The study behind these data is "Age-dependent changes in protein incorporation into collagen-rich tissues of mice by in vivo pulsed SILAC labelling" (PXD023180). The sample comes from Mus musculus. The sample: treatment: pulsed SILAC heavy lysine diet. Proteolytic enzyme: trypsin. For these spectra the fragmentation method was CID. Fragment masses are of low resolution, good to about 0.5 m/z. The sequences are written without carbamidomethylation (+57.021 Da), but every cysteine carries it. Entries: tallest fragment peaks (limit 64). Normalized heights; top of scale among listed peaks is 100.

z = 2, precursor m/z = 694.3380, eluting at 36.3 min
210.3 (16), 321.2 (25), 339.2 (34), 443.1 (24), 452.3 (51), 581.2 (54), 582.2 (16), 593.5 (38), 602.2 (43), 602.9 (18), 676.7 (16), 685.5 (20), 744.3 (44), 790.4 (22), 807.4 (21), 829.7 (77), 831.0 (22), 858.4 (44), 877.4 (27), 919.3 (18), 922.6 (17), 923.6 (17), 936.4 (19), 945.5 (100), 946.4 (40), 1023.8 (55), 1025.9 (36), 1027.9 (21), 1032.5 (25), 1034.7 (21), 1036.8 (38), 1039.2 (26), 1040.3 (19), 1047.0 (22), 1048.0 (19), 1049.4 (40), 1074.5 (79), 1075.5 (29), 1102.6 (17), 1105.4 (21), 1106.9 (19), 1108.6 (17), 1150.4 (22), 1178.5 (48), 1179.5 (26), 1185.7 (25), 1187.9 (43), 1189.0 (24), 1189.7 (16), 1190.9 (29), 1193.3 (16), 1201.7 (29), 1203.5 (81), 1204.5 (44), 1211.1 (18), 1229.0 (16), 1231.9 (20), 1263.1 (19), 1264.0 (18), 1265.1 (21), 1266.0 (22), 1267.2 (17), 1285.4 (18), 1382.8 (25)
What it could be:
- ALEESNYELEGK(+6.02) (0.99)
Mods: a heavy SILAC label on K12 | Molecular formula: C53[13C]6H92N14O24 | Theoretical neutral mass: 1386.6610 Da | Precursor mass error: +0.3 ppm | Intensity explained: 50% | Bonds covered: 9 of 11 | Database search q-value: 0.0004 | Neutral mass: 1386.661 Da | Order taken from the database: A1-L2, G11-K12
Identified fragments: 210.3 y2, 321.2 y3-H2O, 339.2 y3, 443.1 b4, 452.3 y4, 581.2 y5, 582.2 y5 isotope, 602.2 y10++, 685.5 prec-H2O++, 744.3 y6, 790.4 b7-NH3, 807.4 b7, 858.4 y7, 919.3 b8-NH3, 936.4 b8, 945.5 y8, 946.4 y8 isotope, 1032.5 b9-NH3, 1049.4 b9, 1074.5 y9, 1075.5 y9 isotope, 1178.5 b10, 1179.5 b10 isotope, 1203.5 y10, 1204.5 y10 isotope